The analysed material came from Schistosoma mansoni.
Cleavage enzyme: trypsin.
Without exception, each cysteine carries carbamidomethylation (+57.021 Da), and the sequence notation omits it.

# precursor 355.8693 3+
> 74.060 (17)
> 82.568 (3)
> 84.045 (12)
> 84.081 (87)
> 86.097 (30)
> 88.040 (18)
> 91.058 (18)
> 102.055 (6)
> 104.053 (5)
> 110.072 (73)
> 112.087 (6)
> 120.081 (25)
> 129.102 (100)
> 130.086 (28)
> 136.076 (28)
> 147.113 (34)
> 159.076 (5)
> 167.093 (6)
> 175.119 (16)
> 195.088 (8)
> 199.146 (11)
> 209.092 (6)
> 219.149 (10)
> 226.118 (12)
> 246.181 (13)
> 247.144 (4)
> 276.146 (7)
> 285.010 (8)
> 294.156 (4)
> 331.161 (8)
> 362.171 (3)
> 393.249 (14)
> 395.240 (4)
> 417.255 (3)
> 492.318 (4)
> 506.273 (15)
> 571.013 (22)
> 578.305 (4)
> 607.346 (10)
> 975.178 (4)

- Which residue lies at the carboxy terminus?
  It is lysine (K).

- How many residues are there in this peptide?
  9 residues in total.

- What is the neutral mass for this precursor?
  1064.586 Da, obtained as 3 × (m/z − 1.00728).

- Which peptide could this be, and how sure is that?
  1. DKSKDVFVK - 0.99

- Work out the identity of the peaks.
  [(147.113, "y1"), (74.060, "y1²⁺"), (246.181, "y2"), (393.249, "y3"), (492.318, "y4"), (607.346, "y5"), (331.161, "b3"), (129.102, "y1-H2O"), (130.086, "y1-NH3"), (226.118, "b2-H2O"), (88.040, "a1"), (362.171, "internal DVF"), (84.081, "imm. K-NH3"), (120.081, "imm. F")]

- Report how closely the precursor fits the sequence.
  By calculation the m/z is 355.8695, which means an error of -0.5 ppm.